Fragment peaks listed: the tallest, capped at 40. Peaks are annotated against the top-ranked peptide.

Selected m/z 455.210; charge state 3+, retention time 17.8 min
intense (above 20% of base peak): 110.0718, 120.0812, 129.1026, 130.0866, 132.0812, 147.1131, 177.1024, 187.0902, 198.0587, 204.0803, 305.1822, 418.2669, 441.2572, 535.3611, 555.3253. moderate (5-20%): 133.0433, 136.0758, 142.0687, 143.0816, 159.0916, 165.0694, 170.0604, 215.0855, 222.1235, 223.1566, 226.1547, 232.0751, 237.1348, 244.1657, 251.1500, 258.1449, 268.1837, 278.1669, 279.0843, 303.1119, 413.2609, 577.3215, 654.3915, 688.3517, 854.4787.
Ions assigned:
  147.1131 y1
  305.1822 y3
  418.2669 y4
  555.3253 y5
  278.1669 y5²⁺
  654.3915 y6
  854.4787 y8
  279.0843 b2
  129.1026 y1-H2O
  130.0866 y1-NH3
  215.0855 b2-CH4SO
  303.1119 internal-C(cam)AA
  110.0718 imm H
  133.0433 imm C(cam)
Best hit: MM(ox)C(cam)AAEVHLGTK (confidence 50%); or M(ox)MC(cam)AAEVHLGTK (confidence 50%)
These differ only in where the modification sits.

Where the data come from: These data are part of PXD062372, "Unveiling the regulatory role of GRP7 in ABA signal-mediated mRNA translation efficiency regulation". The sample was sourced from Arabidopsis thaliana. Sample details: material: seedlings, 3 days old; strain: Col-0; genotype: pACTIN2::FLAG-eL18y transgenic; extract: anti-FLAG immunoprecipitate; method: in-gel digest, nanoLC-MS/MS Q Exactive. The digestion used trypsin. Note that fragmentation was by HCD.